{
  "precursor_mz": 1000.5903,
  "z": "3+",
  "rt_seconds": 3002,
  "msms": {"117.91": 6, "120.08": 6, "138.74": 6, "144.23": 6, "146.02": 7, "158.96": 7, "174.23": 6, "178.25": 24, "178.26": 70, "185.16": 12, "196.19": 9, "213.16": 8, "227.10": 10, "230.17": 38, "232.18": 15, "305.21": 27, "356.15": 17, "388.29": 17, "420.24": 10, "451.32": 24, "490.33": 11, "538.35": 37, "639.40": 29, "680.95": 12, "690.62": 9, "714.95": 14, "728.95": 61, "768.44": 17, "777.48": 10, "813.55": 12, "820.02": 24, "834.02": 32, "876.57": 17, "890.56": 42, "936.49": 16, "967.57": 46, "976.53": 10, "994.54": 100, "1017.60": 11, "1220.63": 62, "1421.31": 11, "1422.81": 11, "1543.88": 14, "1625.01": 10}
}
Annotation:
ion	m/z
y6	994.54
y8	1220.63
b5²⁺	728.95
b3	967.57
b8²⁺	890.56
y2	538.35
b7²⁺	834.02
y3	639.40
intact tag	305.21
y1	451.32
y4	768.44
EPE internal	356.15
GK(tmtpro) internal	490.33
b6²⁺	777.48
b1	420.24
PE internal	227.10
y6-H2O	976.53
Call: (tmtpro)-DK(tmtpro)DGK(tmtpro)PLLPEPEETSK(tmtpro), 0.99
Monoisotopic mass: 2998.7333 Da | Intensity explained: 58% | Observed mass: 2998.749 Da | Residues whose order the peaks leave open: K2-D3, G4-K5, P9-E10, P11-E12

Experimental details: The sample comes from Mus musculus. Sample conditions: material: heart. Cleaved with trypsin. Fragmentation by HCD; spectra measured on Orbitrap Fusion Lumos.